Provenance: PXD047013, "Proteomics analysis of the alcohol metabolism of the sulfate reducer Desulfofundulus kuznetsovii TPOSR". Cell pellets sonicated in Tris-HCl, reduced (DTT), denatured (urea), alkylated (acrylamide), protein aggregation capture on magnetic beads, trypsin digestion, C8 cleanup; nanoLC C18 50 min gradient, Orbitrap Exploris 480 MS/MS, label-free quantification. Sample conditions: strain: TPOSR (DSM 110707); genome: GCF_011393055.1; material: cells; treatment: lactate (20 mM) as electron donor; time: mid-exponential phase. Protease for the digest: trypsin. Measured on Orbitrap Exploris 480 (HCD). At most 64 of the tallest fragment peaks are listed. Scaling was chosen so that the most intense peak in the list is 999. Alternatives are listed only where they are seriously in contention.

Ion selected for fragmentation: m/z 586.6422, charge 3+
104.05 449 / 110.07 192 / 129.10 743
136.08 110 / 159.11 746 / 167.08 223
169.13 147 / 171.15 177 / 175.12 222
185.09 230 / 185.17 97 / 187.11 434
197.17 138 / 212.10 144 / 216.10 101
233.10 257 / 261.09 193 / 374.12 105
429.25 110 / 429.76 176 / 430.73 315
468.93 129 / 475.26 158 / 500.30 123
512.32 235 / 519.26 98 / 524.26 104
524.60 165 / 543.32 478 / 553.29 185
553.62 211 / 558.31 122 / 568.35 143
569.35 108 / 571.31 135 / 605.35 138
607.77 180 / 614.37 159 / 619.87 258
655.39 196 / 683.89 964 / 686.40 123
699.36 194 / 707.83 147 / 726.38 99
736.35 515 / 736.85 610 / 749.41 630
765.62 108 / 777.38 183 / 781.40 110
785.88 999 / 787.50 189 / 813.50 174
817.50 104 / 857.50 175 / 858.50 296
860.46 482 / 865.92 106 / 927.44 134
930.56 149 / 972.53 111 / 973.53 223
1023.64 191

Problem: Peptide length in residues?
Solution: 17 amino acid residues.

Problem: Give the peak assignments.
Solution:
104.05: immonium M
175.12: y1
233.10: a2
261.09: b2
374.12: b3-H2O
429.25: y4-NH3
512.32: y10^2
543.32: y5
569.35: y11^2
614.37: y6
619.87: y12^2
655.39: y13^2
683.89: y14^2
749.41: y15^2
813.50: y8
1023.64: y10

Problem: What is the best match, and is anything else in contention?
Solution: EMMGATNPLKAAPGTIR
Confidence: very strong
Also possible: -

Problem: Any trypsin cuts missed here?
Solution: n = 1; after K10.